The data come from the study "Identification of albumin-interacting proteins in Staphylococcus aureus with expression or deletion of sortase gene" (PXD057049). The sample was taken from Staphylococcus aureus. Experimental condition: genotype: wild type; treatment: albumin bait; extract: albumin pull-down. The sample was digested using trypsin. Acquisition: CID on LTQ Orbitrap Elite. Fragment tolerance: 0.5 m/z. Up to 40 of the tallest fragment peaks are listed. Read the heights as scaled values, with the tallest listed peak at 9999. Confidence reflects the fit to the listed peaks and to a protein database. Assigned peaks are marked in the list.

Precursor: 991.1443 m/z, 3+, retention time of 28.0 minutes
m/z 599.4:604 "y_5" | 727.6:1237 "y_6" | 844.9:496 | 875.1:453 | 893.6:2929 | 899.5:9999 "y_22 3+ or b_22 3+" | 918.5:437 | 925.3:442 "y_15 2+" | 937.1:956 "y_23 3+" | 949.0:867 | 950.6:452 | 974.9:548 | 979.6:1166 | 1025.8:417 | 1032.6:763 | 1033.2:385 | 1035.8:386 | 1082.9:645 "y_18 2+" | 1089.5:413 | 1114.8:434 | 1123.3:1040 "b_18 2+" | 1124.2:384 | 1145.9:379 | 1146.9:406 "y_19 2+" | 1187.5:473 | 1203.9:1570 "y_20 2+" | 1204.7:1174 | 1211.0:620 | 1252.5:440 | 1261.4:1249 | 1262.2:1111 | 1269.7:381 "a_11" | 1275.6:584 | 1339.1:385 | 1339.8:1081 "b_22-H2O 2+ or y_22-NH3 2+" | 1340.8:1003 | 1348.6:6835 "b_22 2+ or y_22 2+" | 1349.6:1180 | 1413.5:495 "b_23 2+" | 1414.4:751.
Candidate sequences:
* YIC(cam)ENQDSISSKLKEC(cam)C(cam)EKPLLEK 0.85
* YIC(pam)DNQDTISSKLKEC(cam)C(cam)DKPLLEK 0.05
Different peptides fit this precursor.
Monoisotopic mass: 2970.4137 Da | Mass error: -0.9 ppm | Neutral mass: 2970.411 Da